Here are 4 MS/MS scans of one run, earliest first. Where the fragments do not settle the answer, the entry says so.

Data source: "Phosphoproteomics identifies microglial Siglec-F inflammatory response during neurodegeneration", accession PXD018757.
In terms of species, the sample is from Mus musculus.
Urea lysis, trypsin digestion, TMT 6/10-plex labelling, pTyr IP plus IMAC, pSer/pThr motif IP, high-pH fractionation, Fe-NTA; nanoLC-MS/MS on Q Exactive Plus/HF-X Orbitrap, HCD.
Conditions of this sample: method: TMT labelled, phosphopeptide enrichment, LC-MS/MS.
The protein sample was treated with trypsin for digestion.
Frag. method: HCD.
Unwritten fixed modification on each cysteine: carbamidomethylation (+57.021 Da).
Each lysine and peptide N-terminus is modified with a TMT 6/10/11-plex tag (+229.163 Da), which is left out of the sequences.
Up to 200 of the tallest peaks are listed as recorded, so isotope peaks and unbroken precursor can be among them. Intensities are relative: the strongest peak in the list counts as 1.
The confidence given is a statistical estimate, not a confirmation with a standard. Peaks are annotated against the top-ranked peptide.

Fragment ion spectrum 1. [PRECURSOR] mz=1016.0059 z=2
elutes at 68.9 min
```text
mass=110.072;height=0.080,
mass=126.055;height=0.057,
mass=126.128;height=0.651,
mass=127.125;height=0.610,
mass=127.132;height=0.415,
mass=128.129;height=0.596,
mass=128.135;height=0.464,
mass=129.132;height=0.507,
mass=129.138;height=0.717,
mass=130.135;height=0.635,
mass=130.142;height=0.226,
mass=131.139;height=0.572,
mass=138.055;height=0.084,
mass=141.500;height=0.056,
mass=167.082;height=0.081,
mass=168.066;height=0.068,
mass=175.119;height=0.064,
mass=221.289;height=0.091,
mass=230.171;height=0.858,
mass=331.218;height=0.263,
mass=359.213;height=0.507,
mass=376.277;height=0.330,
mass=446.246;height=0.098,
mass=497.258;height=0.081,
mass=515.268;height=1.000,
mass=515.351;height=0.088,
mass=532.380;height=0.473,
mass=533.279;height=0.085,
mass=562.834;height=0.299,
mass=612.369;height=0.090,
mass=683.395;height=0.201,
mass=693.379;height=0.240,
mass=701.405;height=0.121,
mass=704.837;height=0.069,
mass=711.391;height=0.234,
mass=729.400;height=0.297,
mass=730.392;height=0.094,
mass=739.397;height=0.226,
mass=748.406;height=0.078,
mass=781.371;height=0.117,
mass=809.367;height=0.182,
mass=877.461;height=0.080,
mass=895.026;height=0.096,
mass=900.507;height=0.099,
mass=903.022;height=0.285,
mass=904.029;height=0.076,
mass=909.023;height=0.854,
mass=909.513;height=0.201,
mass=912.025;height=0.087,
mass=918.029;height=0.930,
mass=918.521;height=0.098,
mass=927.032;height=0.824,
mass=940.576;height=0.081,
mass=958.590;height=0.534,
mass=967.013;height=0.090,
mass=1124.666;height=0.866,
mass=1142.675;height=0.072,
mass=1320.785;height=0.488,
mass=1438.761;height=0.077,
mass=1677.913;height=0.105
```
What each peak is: 126.128 (tag reporter); 127.125 (tag reporter); 127.132 (tag reporter); 128.129 (tag reporter); 128.135 (tag reporter); 129.132 (tag reporter); 129.138 (tag reporter); 130.135 (tag reporter); 130.142 (tag reporter); 131.139 (tag reporter); 230.171 (tag ion); 331.218 (a1); 359.213 (b1); 376.277 (y1); 446.246 (b2); 515.268 (b3-H3PO4); 515.351 (y2-NH3); 532.380 (y2); 562.834 (y8-H3PO4^2); 612.369 (y9-H3PO4^2); 711.391 (b5-H3PO4); 781.371 (a5); 809.367 (b5); 940.576 (y6-H2O); 958.590 (y6); 967.013 (parent-H3PO4^2); 1124.666 (y8-H3PO4); 1320.785 (y10-H3PO4)
Putative IDs:
1. ESS(+79.97)PVPS(+79.97)PTLDRK [0.99]
Precursor error: +3.9 ppm
Explained intensity: 67%
Species: Mus musculus
Precursor neutral mass: 2029.997 Da

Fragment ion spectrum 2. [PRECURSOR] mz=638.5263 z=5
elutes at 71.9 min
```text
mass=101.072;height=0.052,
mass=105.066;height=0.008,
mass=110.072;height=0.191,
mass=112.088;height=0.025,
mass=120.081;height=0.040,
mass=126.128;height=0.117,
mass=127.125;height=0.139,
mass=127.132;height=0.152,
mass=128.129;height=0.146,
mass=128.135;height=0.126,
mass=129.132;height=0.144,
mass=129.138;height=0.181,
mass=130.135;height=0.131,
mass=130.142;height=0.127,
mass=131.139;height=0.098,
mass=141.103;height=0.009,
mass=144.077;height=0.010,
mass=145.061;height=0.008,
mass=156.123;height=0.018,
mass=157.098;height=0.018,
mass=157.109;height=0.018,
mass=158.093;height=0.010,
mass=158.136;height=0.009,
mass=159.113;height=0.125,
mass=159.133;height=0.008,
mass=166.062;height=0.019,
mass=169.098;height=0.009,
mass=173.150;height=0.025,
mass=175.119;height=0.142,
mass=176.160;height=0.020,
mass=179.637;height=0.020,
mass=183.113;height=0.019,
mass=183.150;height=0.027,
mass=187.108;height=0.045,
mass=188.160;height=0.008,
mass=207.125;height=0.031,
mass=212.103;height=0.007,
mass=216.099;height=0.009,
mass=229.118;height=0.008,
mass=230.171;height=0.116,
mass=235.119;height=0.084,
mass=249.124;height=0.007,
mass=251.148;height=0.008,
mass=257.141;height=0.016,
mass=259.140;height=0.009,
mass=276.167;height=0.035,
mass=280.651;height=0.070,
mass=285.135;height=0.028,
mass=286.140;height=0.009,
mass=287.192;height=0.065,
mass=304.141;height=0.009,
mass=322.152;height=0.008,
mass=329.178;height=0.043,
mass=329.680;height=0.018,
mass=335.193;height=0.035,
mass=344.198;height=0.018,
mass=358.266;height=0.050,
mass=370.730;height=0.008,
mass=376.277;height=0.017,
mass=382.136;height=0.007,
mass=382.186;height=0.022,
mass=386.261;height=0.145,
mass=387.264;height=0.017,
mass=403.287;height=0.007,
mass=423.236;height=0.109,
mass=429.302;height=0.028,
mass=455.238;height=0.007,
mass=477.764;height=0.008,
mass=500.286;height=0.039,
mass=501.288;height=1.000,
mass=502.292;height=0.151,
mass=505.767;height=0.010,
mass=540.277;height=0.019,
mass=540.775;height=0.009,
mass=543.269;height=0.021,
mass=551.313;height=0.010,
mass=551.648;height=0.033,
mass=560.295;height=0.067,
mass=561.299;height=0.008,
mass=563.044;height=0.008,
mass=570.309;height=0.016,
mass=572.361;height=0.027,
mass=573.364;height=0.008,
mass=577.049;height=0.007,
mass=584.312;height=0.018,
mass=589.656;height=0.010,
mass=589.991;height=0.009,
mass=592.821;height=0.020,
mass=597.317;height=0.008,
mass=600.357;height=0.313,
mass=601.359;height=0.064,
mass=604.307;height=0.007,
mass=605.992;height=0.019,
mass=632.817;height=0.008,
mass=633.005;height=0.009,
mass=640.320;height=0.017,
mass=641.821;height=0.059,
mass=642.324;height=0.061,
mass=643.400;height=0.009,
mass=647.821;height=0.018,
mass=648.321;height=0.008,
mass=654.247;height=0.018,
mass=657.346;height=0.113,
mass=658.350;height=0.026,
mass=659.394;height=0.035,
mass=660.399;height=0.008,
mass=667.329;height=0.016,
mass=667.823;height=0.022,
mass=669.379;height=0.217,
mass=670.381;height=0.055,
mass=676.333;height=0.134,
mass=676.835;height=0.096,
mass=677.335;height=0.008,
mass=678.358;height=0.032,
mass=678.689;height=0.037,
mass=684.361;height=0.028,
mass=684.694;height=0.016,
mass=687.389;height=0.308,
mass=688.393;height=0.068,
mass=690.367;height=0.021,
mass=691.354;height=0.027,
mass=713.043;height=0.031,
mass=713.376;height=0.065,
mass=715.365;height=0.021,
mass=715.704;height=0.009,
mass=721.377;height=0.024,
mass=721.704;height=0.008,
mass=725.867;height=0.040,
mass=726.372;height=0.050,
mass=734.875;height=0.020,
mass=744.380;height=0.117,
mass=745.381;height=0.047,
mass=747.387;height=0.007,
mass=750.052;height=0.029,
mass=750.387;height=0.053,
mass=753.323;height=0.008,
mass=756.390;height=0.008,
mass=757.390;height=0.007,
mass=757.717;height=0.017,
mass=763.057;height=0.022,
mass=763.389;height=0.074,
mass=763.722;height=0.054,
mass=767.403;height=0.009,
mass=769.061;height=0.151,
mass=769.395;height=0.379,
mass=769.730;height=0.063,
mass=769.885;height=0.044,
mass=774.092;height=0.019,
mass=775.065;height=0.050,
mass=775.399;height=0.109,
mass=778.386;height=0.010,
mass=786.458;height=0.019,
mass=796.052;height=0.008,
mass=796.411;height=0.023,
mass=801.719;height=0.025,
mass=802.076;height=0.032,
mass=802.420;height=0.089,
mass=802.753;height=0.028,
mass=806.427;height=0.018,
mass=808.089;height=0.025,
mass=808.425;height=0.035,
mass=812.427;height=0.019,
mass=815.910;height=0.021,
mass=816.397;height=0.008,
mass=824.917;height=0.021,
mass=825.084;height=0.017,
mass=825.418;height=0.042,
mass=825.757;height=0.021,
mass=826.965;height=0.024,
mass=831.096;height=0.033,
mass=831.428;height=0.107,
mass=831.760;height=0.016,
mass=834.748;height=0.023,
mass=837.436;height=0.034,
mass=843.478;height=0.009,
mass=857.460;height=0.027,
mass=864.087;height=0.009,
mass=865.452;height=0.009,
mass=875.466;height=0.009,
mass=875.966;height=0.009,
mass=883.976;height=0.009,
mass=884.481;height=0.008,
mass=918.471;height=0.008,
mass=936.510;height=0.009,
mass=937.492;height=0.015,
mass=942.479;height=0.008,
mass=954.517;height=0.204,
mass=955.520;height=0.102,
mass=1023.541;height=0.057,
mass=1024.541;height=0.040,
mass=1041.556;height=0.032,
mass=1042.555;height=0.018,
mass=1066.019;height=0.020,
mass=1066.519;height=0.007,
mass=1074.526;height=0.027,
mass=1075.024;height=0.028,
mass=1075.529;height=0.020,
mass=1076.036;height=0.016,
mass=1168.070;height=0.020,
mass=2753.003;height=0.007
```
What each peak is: 101.072 (imm Q); 110.072 (imm H); 112.088 (imm R-NH3); 120.081 (imm F); 126.128 (tag reporter); 127.125 (tag reporter); 127.132 (tag reporter); 128.129 (tag reporter); 128.135 (tag reporter); 129.132 (tag reporter); 129.138 (tag reporter); 130.135 (tag reporter); 130.142 (tag reporter); 131.139 (tag reporter); 145.061 (int. GS); 157.098 (int. VG); 157.109 (y1-H2O); 158.093 (y1-NH3); 159.113 (int. VS-CO); 169.098 (int. VS-H2O); 175.119 (y1); 187.108 (int. VS); 207.125 (int. PH-CO); 216.099 (int. SQ); 230.171 (tag ion); 235.119 (int. PH); 249.124 (int. FT); 257.141 (int. HF-CO); 259.140 (y2-NH3); 276.167 (y2); 280.651 (y4^2); 285.135 (int. HF); 286.140 (int. HF+i); 287.192 (b1); 304.141 (int. SPH-H2O); 322.152 (int. SPH); 329.178 (y5^2); 329.680 (y5^2+i); 358.266 (a2); 382.136 (int. HED); 382.186 (int. PHF); 386.261 (b2); 387.264 (b2+i); 423.236 (y3); 477.764 (y8^2); 501.288 (b3); 502.292 (b3+i); 543.269 (y4-NH3); 560.295 (y4); 561.299 (y4+i); 572.361 (a4); 573.364 (a4+i); 600.357 (b4); 601.359 (b4+i); 640.320 (y5-NH3); 657.346 (y5); 658.350 (y5+i); 659.394 (a5); 660.399 (a5+i); 669.379 (b5-H2O); 670.381 (b5-H2O+i); 687.389 (b5); 688.393 (b5+i); 726.372 (y6-H2O); 744.380 (y6); 745.381 (y6+i); 786.458 (b6); 801.719 (y18^3); 834.748 (y19^3); 843.478 (b7); 857.460 (y7); 883.976 (y13-H3PO4^2); 884.481 (y13-H3PO4^2+i); 936.510 (y8-H2O); 937.492 (y8-NH3); 954.517 (y8); 955.520 (y8+i); 1023.541 (y9-H3PO4); 1024.541 (y9-H3PO4+i); 1066.019 (y15^2); 1066.519 (y15^2+i)
Putative IDs:
1. GVDVSVGSQHEDRKDS(+79.97)PISPHFTR [0.80]
2. GVDVSVGS(+79.97)QHEDRKDSPISPHFTR [0.20]
These differ only in where the modification sits.
Species: Mus musculus
Precursor neutral mass: 3187.595 Da

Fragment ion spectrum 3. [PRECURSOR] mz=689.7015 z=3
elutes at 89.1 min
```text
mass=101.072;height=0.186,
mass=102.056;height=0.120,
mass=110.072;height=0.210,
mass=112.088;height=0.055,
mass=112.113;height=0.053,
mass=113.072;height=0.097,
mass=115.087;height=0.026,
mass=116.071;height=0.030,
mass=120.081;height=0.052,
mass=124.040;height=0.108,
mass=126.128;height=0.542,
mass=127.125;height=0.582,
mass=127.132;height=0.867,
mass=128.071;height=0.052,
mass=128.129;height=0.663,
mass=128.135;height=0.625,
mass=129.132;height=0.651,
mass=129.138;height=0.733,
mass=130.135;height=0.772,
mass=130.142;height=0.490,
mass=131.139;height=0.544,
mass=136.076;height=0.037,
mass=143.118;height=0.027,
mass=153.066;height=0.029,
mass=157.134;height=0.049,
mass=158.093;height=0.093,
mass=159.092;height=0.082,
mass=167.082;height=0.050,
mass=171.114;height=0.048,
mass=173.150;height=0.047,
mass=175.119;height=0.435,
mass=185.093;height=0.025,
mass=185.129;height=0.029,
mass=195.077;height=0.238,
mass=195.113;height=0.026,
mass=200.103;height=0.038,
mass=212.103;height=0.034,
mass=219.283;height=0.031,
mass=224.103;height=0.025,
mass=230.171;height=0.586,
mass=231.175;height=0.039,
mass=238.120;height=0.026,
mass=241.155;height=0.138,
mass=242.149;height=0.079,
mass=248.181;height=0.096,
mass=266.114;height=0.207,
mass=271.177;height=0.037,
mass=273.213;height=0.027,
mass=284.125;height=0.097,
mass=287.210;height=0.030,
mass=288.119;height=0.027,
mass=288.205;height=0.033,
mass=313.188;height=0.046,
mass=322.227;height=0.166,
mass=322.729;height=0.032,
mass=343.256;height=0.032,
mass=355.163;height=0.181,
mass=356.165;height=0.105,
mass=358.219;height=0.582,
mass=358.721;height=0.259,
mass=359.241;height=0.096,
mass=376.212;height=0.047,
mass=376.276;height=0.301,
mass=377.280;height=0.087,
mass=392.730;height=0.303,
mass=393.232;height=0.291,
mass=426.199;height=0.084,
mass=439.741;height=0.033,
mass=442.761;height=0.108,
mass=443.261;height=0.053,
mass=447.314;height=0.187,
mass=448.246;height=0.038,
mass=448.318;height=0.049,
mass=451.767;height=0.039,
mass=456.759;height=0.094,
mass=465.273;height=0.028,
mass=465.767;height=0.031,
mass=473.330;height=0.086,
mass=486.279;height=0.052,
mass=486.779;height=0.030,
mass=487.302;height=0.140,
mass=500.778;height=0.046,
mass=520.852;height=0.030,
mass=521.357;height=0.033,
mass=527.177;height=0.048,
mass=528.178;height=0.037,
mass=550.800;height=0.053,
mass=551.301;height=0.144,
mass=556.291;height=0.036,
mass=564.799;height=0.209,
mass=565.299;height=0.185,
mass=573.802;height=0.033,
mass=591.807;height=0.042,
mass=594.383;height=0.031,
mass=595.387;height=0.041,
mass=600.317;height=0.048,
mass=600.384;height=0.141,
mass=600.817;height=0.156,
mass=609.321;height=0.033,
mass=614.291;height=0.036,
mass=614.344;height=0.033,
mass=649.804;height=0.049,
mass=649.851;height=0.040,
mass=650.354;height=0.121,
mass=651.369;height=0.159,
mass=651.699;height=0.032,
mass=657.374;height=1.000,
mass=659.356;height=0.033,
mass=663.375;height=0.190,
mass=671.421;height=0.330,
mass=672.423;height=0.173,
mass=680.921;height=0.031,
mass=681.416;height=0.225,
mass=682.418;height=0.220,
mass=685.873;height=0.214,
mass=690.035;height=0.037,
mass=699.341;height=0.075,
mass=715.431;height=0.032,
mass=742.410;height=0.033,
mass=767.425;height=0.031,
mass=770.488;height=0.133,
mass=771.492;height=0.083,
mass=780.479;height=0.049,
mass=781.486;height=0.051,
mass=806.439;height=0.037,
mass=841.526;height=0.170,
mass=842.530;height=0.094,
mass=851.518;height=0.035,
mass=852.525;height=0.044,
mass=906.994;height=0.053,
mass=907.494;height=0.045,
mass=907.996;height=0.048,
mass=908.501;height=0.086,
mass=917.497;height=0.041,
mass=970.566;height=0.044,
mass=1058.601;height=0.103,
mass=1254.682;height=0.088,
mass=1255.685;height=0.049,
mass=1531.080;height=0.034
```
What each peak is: 101.072 (imm Q); 102.056 (imm E); 112.088 (imm R-NH3); 126.128 (tag reporter); 127.125 (tag reporter); 127.132 (tag reporter); 128.129 (tag reporter); 128.135 (tag reporter); 129.132 (tag reporter); 129.138 (tag reporter); 130.135 (tag reporter); 130.142 (tag reporter); 131.139 (tag reporter); 158.093 (y1-NH3); 175.119 (y1); 230.171 (tag ion); 231.175 (tag ion+i); 242.149 (int. AVA); 271.177 (y2-NH3); 288.119 (int. SEA); 288.205 (y2); 313.188 (int. AIQ); 343.256 (b1); 358.219 (b4^2); 358.721 (b4^2+i); 359.241 (y3); 392.730 (b5-H3PO4^2); 393.232 (b5-H3PO4^2+i); 456.759 (b6-H3PO4^2); 487.302 (y4); 564.799 (b8-H3PO4^2); 565.299 (b8-H3PO4^2+i); 600.317 (b9-H3PO4^2); 600.384 (y5); 649.851 (b10-H3PO4^2); 671.421 (y6); 672.423 (y6+i); 715.431 (b4); 770.488 (y7); 771.492 (y7+i); 841.526 (y8); 842.530 (y8+i); 970.566 (y9); 1254.682 (y12-H3PO4); 1255.685 (y12-H3PO4+i)
Putative IDs:
1. LRTDS(+79.97)QSEAVAIQAIR [0.95]
Precursor error: +5.0 ppm
Explained intensity: 61%
Species: Mus musculus
Precursor neutral mass: 2066.083 Da

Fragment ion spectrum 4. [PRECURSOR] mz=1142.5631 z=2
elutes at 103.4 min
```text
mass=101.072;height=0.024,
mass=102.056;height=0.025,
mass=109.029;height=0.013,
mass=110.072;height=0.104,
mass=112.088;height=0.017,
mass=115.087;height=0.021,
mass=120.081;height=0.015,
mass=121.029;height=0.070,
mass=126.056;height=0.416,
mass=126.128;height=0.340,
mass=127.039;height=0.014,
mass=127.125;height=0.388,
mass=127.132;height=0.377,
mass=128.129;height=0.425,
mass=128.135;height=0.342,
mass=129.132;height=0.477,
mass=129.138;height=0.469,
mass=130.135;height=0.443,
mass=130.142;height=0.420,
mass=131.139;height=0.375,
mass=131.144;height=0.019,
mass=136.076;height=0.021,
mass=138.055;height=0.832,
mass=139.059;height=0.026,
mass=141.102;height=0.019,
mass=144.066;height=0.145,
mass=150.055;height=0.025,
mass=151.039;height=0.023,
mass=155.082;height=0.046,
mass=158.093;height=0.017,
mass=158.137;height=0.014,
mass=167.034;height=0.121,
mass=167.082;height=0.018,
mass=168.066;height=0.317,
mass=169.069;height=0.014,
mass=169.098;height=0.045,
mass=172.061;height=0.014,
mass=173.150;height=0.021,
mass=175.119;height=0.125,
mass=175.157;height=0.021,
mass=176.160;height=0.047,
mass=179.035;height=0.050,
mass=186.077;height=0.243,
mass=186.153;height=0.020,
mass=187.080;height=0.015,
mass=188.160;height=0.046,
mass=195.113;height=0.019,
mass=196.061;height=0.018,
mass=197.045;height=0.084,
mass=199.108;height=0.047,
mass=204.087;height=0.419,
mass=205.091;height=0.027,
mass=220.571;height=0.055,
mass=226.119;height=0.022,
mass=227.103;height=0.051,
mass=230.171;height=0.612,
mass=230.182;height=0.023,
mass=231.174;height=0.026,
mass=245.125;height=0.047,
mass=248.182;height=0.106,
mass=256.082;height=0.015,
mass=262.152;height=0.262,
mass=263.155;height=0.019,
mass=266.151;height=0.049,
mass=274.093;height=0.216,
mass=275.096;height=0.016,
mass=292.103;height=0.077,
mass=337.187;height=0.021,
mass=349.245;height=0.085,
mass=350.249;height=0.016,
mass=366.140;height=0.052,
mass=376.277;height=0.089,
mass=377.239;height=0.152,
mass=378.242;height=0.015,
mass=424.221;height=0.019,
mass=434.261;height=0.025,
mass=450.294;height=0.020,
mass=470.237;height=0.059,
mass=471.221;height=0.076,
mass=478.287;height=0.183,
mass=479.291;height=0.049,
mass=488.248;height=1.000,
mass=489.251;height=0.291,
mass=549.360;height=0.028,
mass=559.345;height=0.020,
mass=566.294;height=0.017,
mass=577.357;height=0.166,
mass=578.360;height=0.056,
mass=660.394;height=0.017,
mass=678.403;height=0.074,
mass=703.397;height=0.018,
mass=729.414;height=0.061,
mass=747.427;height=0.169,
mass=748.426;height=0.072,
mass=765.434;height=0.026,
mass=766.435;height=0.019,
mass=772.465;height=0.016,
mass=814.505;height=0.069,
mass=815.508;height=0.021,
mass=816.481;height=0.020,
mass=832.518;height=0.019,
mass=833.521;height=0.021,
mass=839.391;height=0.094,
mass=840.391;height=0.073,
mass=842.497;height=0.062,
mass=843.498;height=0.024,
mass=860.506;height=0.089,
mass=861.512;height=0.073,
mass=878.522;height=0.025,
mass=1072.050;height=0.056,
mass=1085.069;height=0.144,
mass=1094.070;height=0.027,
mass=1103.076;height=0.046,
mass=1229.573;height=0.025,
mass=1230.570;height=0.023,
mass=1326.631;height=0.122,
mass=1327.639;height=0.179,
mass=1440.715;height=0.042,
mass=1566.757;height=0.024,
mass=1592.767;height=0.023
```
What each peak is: 102.056 (imm E); 112.088 (imm R-NH3); 120.081 (imm F); 126.128 (tag reporter); 127.125 (tag reporter); 127.132 (tag reporter); 128.129 (tag reporter); 128.135 (tag reporter); 129.132 (tag reporter); 129.138 (tag reporter); 130.135 (tag reporter); 130.142 (tag reporter); 131.139 (tag reporter); 131.144 (tag reporter); 158.093 (y1-NH3); 175.119 (y1); 230.171 (tag ion); 231.174 (tag ion+i); 245.125 (y2-NH3); 262.152 (y2); 263.155 (y2+i); 266.151 (int. PPA); 337.187 (int. PPAA); 349.245 (a1); 350.249 (a1+i); 377.239 (b1); 378.242 (b1+i); 424.221 (int. PPAAS); 450.294 (a2); 470.237 (y4-H2O); 471.221 (y4-NH3); 478.287 (b2); 479.291 (b2+i); 488.248 (y4); 489.251 (y4+i); 549.360 (a3); 559.345 (b3-H2O); 577.357 (b3); 578.360 (b3+i); 660.394 (b4-H2O); 678.403 (b4); 747.427 (b5-H3PO4); 748.426 (b5-H3PO4+i); 860.506 (b6-H3PO4); 861.512 (b6-H3PO4+i); 1229.573 (y13); 1230.570 (y13+i); 1326.631 (y14); 1327.639 (y14+i)
Putative IDs:
1. FTVTS(+79.97)LPPAASAASADPESR [0.75]
2. FTVTSLPPAAS(+79.97)AASADPESR [0.10]
3. FTVTSLPPAASAAS(+79.97)ADPESR [0.10]
These differ only in where the modification sits.
Species: Mus musculus
Precursor neutral mass: 2283.112 Da